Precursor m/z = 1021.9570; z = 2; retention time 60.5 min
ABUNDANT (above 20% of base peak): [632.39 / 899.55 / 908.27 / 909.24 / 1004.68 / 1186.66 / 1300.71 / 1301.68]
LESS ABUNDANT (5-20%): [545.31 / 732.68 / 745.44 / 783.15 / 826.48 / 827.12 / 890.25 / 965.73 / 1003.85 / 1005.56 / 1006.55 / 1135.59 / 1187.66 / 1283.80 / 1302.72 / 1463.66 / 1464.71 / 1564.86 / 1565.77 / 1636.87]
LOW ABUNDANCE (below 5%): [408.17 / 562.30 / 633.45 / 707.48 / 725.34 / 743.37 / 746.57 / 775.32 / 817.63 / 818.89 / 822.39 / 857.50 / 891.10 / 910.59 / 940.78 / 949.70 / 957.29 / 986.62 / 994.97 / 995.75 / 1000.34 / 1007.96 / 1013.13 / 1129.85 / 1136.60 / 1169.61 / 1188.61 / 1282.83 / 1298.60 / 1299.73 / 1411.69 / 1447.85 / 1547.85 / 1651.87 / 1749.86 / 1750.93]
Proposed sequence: IDYSTYNYDYLSHNFK
Est. probability: 99%
Error: -3.1 ppm; Intensity explained: 62%; Bond coverage: 13 of 15; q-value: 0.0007; Neutral mass: 2041.899 Da
Peak labels:
y(3) 408.17
y(4) 545.31
b(5)-H2O 562.30
y(5) 632.39
y(5) isotope 633.45
b(6)-H2O 725.34
b(6) 743.37
y(6) 745.44
y(6) isotope 746.57
y(12)^2 783.15
y(13)^2 826.48
b(7) 857.50
y(14)^2 908.27
y(15)^2 965.73
p-H2O^2 1013.13
b(9) 1135.59
b(9) isotope 1136.60
y(9)-NH3 1169.61
y(9) 1186.66
y(9) isotope 1187.66
b(10) 1298.60
b(10) isotope 1299.73
y(10) 1300.71
y(10) isotope 1301.68
b(11) 1411.69
y(11) 1463.66
y(11) isotope 1464.71
y(12) 1564.86
y(13) 1651.87
b(14) 1749.86
b(14) isotope 1750.93

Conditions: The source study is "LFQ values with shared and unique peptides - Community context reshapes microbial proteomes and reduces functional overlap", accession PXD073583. Recorded for this sample: medium: YCFA medium. The proteins were cleaved with trypsin. The fragments were produced by CID. Fragment tolerance: 0.5 m/z.